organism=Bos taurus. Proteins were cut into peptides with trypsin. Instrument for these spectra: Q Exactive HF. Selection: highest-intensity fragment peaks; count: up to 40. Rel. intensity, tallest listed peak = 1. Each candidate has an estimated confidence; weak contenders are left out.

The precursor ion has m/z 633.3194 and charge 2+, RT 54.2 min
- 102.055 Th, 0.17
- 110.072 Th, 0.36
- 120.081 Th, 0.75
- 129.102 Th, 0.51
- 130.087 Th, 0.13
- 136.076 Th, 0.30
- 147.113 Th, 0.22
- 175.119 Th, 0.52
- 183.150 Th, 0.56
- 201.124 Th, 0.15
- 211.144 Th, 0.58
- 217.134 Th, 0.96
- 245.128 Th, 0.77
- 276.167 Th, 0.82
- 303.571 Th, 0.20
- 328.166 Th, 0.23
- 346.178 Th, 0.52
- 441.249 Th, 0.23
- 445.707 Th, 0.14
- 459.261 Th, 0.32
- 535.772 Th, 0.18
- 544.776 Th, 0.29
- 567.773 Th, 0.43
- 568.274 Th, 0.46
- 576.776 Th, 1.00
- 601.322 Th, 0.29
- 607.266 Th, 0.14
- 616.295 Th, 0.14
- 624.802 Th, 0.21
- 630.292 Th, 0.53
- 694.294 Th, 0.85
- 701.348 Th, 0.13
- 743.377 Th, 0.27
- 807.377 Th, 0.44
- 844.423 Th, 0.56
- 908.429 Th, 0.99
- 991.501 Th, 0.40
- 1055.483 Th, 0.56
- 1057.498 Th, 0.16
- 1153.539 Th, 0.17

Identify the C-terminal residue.
Arginine, i.e. R.

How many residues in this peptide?
Residue count: 11.

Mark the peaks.
175.119 → y1+
346.178 → y3+
607.266 → y5+
694.294 → y6+
807.377 → y7+
908.429 → y8+
1055.483 → y9+
576.776 → y10++
211.144 → b2+
459.261 → b4+
630.292 → y6-CH4SO+
743.377 → y7-CH4SO+
844.423 → y8-CH4SO+
445.707 → y8-H2O++
991.501 → y9-CH4SO+
544.776 → y10-CH4SO++
567.773 → y10-H2O++
441.249 → b4-H2O+
183.150 → a2+
601.322 → precursor-CH4SO++
624.802 → precursor-NH3++
201.124 → int. LS
217.134 → int. PF-CO
245.128 → int. PF
120.081 → imm. F
568.274 → y10-H2O++ 13C

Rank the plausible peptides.
IPFTLSM(+15.99)NNGR
Assignment confidence: 99%
Other candidates: none close

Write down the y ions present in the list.
y1, y3, y5, y6, y7, y8, y9 and y10.

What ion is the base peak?
m/z 576.776 represents y10++, namely the last 10 residues (PFTLSMNNGR), charge 2+.

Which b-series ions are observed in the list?
b2 and b4.

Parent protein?
Sushi domain containing 2 (SUSD2, F1MSE7), residues 151 to 161.